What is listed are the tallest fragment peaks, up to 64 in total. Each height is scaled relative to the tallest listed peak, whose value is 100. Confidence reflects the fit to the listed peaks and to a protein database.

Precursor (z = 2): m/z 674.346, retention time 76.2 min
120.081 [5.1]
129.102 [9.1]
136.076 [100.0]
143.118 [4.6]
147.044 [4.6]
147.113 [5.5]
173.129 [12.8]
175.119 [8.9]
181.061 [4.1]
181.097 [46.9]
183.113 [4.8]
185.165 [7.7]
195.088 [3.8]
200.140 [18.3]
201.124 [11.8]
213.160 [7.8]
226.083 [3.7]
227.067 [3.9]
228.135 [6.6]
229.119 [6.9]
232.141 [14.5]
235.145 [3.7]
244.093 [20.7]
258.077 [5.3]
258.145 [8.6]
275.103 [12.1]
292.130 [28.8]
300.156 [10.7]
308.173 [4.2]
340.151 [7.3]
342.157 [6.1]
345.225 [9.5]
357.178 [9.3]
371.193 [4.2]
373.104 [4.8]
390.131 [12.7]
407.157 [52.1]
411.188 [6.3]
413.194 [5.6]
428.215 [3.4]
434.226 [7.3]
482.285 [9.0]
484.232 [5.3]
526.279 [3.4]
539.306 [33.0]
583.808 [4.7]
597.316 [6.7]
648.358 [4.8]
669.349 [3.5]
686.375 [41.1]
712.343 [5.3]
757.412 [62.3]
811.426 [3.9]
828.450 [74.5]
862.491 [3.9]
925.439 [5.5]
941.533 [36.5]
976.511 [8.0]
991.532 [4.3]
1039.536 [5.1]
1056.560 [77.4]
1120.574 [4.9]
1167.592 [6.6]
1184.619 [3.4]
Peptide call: YQDLAAFGHIGR - 99%
Modified residues: none
Share of listed intensity explained: 75%
Backbone bonds with an ion: 11 of 11
Protein: S-adenosylmethionine synthase (metK, Q8RGE5)
Location: 350-361
Observed mass: 1346.677 Da
Order taken from the database: none
Marked peaks: y1 175.119; y2 232.141; y3 345.225; y4 482.285; y5 539.306; y6 686.375; y7 757.412; y8 828.450; y9 941.533; y10 1056.560; y11 1184.619; b2 292.130; b3 407.157; y6-17 669.349; y8-17 811.426; y10-17 1039.536; y11-17 1167.592; y11-18^2 583.808; b2-17 275.103; b3-17 390.131; int. GH 195.088; int. DL-28 201.124; int. DL 229.119; int. QD 244.093; int. DLA 300.156; int. GHI 308.173; int. FGH 342.157; int. QDL 357.178; int. DLAA 371.193; int. AFGH 413.194; int. QDLA 428.215; immonium F 120.081; immonium Y 136.076

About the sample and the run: Sample species: Fusobacterium nucleatum subsp. nucleatum ATCC 23726. The sample: strain: ATCC 23726; material: cells; genome: NZ_CP028109.1. The proteins had been digested by trypsin. Spectra were acquired by HCD fragmentation; the instrument was Orbitrap Fusion.